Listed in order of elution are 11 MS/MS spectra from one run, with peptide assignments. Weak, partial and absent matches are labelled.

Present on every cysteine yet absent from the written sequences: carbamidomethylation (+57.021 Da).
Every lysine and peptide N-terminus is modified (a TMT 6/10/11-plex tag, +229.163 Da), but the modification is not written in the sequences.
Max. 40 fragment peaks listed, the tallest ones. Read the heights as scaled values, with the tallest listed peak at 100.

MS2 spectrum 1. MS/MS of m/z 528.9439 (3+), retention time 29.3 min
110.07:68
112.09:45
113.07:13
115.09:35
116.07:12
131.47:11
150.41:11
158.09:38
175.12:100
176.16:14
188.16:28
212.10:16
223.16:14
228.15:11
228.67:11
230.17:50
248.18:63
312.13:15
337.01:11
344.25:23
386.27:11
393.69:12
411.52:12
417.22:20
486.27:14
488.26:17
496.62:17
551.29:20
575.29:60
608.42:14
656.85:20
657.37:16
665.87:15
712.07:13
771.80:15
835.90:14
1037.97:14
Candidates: no confident match

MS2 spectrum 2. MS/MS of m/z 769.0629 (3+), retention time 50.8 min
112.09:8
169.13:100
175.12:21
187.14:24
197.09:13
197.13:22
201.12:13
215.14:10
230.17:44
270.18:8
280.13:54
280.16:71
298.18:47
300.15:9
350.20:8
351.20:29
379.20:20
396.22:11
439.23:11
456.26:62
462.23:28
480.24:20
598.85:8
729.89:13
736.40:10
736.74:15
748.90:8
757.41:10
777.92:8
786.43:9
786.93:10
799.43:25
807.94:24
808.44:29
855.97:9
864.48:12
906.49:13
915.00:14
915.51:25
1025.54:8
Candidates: unknown

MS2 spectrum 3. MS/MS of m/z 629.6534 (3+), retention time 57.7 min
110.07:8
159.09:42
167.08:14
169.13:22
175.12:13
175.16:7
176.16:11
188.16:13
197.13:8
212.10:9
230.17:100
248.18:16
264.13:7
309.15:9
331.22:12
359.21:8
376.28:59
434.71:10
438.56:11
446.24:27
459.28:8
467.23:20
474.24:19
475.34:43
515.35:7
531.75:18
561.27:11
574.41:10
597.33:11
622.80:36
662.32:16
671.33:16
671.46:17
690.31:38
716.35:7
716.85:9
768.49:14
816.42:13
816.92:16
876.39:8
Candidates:
- EDSEWQAS[Phospho]LRK - 0.70
Fragment annotation:
110.07:8 ?
159.09:42 Imm-W
167.08:14 ?
169.13:22 ?
175.12:13 ?
175.16:7 ?
176.16:11 ?
188.16:13 ?
197.13:8 ?
212.10:9 ?
230.17:100 cleaved tag
248.18:16 ?
264.13:7 ?
309.15:9 ?
331.22:12 a1
359.21:8 b1
376.28:59 y1
434.71:10 ?
438.56:11 ?
446.24:27 a2
459.28:8 ?
467.23:20 ?
474.24:19 b2
475.34:43 ?
515.35:7 y2-NH3
531.75:18 ?
561.27:11 b3
574.41:10 ?
597.33:11 ?
622.80:36 ?
662.32:16 a4
671.33:16 ?
671.46:17 ?
690.31:38 b4
716.35:7 ?
716.85:9 ?
768.49:14 ?
816.42:13 ?
816.92:16 ?
876.39:8 b5

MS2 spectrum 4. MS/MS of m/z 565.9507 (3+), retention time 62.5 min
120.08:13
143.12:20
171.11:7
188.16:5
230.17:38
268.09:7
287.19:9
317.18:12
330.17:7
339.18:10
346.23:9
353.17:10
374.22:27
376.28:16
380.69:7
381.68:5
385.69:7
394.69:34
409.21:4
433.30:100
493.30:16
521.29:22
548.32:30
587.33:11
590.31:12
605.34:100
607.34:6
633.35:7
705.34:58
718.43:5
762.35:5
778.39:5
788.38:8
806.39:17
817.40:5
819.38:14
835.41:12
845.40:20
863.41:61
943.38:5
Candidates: unidentified

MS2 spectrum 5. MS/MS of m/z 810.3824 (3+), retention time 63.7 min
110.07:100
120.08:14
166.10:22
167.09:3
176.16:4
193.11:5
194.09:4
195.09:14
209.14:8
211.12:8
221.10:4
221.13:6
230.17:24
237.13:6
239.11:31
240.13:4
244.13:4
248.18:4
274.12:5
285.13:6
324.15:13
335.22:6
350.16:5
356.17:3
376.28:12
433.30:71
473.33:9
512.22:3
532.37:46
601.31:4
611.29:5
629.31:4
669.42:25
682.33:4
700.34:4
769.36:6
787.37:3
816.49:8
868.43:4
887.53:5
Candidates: no confident match

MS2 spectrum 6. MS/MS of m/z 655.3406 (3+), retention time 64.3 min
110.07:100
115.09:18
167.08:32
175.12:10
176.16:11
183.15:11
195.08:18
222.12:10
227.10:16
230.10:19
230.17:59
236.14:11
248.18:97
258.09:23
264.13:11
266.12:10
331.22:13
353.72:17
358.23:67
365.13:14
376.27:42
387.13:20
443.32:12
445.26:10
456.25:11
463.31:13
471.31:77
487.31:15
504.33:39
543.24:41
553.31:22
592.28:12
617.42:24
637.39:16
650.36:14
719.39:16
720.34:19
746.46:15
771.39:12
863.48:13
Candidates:
- QLPS[Phospho]PEPCEIQK - 0.90
Elemental formula: C77[13C]8H141N18[15N]2O28PS
Calculated monoisotopic mass: 1962.9892 Da
Mass error: +5.5 ppm
Share of listed intensity explained: 39%
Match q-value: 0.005
Fragment annotation:
110.07:100 ?
115.09:18 ?
167.08:32 ?
175.12:10 ?
176.16:11 ?
183.15:11 ?
195.08:18 ?
222.12:10 ?
227.10:16 ?
230.10:19 ?
230.17:59 cleaved tag
236.14:11 ?
248.18:97 ?
258.09:23 ?
264.13:11 ?
266.12:10 ?
331.22:13 ?
353.72:17 ?
358.23:67 b1
365.13:14 ?
376.27:42 y1
387.13:20 EPC internal
443.32:12 a2
445.26:10 ?
456.25:11 ?
463.31:13 ?
471.31:77 b2
487.31:15 y2-NH3
504.33:39 y2
543.24:41 ?
553.31:22 ?
592.28:12 ?
617.42:24 y3
637.39:16 b4-H3PO4
650.36:14 ?
719.39:16 ?
720.34:19 ?
746.46:15 y4
771.39:12 ?
863.48:13 b6-H3PO4

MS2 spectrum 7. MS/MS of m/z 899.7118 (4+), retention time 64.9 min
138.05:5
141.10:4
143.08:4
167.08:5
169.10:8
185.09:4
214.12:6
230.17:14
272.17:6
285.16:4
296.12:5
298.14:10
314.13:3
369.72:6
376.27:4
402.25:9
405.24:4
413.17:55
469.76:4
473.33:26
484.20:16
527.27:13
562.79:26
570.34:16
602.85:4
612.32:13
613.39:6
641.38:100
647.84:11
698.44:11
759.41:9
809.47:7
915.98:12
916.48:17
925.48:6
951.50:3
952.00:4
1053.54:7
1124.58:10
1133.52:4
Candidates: unidentified

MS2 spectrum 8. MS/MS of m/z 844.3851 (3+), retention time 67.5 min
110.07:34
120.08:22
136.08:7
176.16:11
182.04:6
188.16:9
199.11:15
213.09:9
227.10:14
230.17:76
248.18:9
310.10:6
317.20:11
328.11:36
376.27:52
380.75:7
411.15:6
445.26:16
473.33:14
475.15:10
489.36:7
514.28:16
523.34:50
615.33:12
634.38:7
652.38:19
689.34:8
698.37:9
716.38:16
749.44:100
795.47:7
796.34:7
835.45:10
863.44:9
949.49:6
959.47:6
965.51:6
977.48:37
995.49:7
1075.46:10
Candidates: no peptide assigned

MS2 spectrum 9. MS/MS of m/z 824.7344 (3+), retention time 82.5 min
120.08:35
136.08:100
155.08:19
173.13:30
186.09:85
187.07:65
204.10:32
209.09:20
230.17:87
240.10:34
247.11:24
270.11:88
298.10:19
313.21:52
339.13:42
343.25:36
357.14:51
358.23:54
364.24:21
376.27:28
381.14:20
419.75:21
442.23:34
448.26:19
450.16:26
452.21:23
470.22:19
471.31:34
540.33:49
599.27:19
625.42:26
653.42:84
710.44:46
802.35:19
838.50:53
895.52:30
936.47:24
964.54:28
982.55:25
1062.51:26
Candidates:
- QLS[Phospho]LGQGSYTVVQPGDSLEQG - 0.99
Elemental formula: C100[13C]4H168N26[15N]O40P
Calculated monoisotopic mass: 2471.1784 Da
Mass error: +1.2 ppm
Share of listed intensity explained: 65%
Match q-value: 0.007
Fragment annotation:
120.08:35 ?
136.08:100 Imm-Y
155.08:19 PG internal
173.13:30 ?
186.09:85 y2-H2O
187.07:65 y2-NH3
204.10:32 y2
209.09:20 ?
230.17:87 cleaved tag
240.10:34 ?
247.11:24 ?
270.11:88 PGD internal
298.10:19 ?
313.21:52 ?
339.13:42 ?
343.25:36 ?
357.14:51 PGDS internal
358.23:54 b1
364.24:21 ?
376.27:28 ?
381.14:20 ?
419.75:21 ?
442.23:34 ?
448.26:19 ?
450.16:26 ?
452.21:23 ?
470.22:19 PGDSL internal
471.31:34 b2
540.33:49 b3-H3PO4
599.27:19 PGDSLE internal
625.42:26 ?
653.42:84 b4-H3PO4
710.44:46 b5-H3PO4
802.35:19 y8
838.50:53 b6-H3PO4
895.52:30 b7-H3PO4
936.47:24 b6
964.54:28 ?
982.55:25 b8-H3PO4
1062.51:26 b8-H2O

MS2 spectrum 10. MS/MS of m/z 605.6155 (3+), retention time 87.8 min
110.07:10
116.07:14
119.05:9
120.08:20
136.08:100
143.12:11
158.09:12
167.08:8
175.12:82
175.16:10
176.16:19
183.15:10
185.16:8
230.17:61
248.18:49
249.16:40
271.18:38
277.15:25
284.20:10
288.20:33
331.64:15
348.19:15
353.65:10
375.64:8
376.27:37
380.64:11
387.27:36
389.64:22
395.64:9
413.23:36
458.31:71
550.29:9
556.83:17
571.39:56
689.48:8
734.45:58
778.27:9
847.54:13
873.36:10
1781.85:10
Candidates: unidentified

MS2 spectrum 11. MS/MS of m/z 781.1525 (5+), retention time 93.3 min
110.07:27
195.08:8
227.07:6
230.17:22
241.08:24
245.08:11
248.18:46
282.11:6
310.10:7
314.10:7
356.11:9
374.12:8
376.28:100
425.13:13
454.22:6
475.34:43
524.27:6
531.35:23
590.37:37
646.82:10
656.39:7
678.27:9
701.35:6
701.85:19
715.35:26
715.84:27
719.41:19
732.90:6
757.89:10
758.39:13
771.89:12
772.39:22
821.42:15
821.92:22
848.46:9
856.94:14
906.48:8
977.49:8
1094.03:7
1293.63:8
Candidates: unidentified

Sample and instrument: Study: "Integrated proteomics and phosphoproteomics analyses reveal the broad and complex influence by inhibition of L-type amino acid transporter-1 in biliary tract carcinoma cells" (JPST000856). Sample species: Homo sapiens. Conditions of this sample: strain: KKU-100; material: biliary tract cancer cells; extract: IMAC phosphopeptide enrichment. Digested with trypsin. MS/MS acquired on Q Exactive.